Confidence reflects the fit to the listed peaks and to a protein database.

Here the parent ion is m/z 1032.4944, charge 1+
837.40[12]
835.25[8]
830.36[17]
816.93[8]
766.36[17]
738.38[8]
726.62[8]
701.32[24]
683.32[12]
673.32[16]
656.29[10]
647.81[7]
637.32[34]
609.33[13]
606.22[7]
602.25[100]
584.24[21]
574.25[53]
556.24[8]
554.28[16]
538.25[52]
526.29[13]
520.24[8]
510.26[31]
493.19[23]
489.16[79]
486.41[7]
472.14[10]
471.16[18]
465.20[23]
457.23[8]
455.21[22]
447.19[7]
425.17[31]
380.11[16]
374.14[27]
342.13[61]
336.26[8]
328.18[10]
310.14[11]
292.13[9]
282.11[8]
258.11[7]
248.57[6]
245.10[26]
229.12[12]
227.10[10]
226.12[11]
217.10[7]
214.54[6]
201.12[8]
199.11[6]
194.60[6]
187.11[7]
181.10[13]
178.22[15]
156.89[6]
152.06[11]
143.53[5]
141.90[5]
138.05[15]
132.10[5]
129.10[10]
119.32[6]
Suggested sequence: M(+15.99)PEDLVEAL
Conf.: secure
PTMs: oxidation on M1
Backbone bonds with an ion: 7 of 8
Species: Homo sapiens
Measured neutral mass: 1031.487 Da
Residues the ladder does not order: M1-P2
Peak annotations:
y1 132.10
b2-CH4SO 181.10
a2 217.10
b2 245.10
b3-CH4SO 310.14
int DLV 328.18
int PED 342.13
b3 374.14
b4-CH4SO 425.17
int PEDL 455.21
int EDLV 457.23
b4-H2O 471.16
b4 489.16
b5-CH4SO 538.25
int PEDLV 554.28
a5 574.25
b5-H2O 584.24
b5 602.25
b6-CH4SO 637.32
a6 673.32
int PEDLVE 683.32
b6 701.32
b7-CH4SO 766.36
b7 830.36
b8-CH4SO 837.40

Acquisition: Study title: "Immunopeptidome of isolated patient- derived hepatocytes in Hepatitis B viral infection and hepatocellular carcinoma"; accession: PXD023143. Organism(s): Homo sapiens. Conditions of this sample: extract: HLA-I bound peptides (immunoprecipitation). The peptides were measured without protease digestion. The instrument was Orbitrap Fusion Lumos, and the fragmentation method was HCD.